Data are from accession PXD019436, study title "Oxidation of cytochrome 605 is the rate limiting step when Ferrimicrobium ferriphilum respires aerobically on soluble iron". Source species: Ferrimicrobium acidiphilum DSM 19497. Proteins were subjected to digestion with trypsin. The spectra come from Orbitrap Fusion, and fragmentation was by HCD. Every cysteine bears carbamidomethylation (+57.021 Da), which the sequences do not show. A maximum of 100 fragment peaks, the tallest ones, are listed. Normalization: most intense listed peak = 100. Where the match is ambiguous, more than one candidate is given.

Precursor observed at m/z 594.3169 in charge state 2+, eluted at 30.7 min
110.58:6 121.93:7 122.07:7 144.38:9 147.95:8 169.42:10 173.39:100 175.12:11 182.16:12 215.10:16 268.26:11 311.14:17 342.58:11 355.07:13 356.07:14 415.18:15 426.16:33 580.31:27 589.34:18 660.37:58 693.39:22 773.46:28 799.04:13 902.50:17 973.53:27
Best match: VDAQ[Deamidated]IAALTER (prob. 0.99)
Modified residues: deamidation on Q4 | Monoisotopic mass: 1186.6194 Da | Share of listed intensity explained: 37% | Taxon: Ferrimicrobium acidiphilum | Stretches of unproven order: V1-D2, A7-E10
Peak labels: 660.37 [y6], 773.46 [y7], 973.53 [y9], 589.34 [y5], 902.50 [y8], 215.10 [b2], 415.18 [b4], 175.12 [y1]